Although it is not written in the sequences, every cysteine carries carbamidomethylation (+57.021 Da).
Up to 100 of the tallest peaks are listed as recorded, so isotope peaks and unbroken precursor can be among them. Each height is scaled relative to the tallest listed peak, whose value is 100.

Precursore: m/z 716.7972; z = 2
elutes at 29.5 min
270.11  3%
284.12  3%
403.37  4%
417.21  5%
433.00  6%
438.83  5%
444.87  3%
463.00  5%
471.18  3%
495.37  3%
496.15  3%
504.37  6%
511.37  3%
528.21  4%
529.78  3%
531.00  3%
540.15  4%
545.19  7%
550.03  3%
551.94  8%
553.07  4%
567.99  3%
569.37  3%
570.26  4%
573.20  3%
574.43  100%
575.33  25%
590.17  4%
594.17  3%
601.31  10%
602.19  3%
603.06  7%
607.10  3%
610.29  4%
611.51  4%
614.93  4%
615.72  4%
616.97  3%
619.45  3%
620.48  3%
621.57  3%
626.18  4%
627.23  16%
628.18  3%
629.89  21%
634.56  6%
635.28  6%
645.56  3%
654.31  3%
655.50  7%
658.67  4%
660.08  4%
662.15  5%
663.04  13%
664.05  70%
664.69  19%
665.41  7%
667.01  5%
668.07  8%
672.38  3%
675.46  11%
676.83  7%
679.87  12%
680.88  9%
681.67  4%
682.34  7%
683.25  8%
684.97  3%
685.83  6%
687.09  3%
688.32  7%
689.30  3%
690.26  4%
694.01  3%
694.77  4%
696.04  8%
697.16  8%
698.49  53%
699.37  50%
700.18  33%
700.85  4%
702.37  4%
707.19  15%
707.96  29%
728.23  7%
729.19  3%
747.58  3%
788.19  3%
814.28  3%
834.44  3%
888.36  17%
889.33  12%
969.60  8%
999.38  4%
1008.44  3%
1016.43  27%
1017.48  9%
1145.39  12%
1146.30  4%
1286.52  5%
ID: SSIEQCTSDYDK
How sure: almost certain, 99%
Mods: only the fixed ones
Molecular formula: C57H89N15O26S
Monoisotopic mass: 1431.5824 Da
Error: -1.8 ppm
Matched intensity: 23%
Backbone bonds with an ion: 9 of 11
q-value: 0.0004
Observed mass: 1431.580 Da
Peak assignments:
270.11: b3-H2O+
417.21: b4+
528.21: b5-NH3+
540.15: y4+
545.19: b5+
627.23: y5+
628.18: y5+ isotope
629.89: y10++
688.32: b6-NH3+
689.30: b6-NH3+ isotope
707.96: p-H2O++
728.23: y6+
729.19: y6+ isotope
888.36: y7+
889.33: y7+ isotope
999.38: y8-NH3+
1008.44: b9+
1016.43: y8+
1017.48: y8+ isotope
1145.39: y9+
1146.30: y9+ isotope
1286.52: b11+

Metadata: The protease used was trypsin. Precursor fragmentation: CID. Expect fragment mass errors of up to 0.5 m/z.